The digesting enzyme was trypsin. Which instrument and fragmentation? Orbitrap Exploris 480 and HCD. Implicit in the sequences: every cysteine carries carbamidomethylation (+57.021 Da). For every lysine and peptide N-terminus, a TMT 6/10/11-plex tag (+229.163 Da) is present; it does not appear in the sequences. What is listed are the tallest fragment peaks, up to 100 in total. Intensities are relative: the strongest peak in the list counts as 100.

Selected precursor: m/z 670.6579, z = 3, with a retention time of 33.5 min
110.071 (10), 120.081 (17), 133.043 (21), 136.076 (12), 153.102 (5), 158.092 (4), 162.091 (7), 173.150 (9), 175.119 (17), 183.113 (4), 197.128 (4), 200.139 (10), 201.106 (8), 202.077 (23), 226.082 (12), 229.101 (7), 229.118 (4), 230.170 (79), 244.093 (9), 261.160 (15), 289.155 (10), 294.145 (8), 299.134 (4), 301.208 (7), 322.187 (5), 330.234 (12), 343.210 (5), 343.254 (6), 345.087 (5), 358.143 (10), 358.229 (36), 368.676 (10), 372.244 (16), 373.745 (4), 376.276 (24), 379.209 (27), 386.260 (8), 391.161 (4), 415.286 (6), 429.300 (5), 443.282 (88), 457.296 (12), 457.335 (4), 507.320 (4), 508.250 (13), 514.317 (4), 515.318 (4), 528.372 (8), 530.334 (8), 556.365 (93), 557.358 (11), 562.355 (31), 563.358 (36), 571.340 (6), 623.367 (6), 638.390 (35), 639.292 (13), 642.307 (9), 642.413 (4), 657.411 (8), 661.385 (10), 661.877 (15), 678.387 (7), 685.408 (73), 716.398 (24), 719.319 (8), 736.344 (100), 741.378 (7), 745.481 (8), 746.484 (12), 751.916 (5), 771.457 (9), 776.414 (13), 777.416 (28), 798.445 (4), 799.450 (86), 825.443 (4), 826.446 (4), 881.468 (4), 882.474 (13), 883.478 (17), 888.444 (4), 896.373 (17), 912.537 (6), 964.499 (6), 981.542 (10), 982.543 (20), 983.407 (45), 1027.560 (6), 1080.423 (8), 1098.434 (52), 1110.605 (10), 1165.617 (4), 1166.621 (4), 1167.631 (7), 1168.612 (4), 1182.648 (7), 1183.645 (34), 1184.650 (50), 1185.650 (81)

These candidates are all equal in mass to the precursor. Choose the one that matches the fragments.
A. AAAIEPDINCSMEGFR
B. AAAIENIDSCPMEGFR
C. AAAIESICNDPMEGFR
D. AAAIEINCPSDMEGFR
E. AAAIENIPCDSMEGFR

B, which is AAAIENIDSCPMEGFR.

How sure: very high, 99%
Fragment ions: 120.08 -> imm. F | 133.04 -> imm. C(cam) | 158.09 -> y1-NH3 | 175.12 -> y1 | 201.11 -> internal-PM-CO | 226.08 -> internal-EN-H2O | 229.10 -> internal-PM | 229.12 -> internal-ID | 230.17 -> intact tag | 244.09 -> internal-EN | 301.21 -> b1 | 322.19 -> y2 | 358.14 -> internal-PME | 368.68 -> y6 2+ | 372.24 -> b2 | 379.21 -> y3 | 415.29 -> a3 | 443.28 -> b3 | 508.25 -> y4 | 528.37 -> a4 | 556.37 -> b4 | 639.29 -> y5 | 657.41 -> a5 | 685.41 -> b5 | 719.32 -> y6-NH3 | 736.34 -> y6 | 771.46 -> a6 | 799.45 -> b6 | 896.37 -> y7 | 912.54 -> b7 | 983.41 -> y8 | 1027.56 -> b8 | 1080.42 -> y9-H2O | 1098.43 -> y9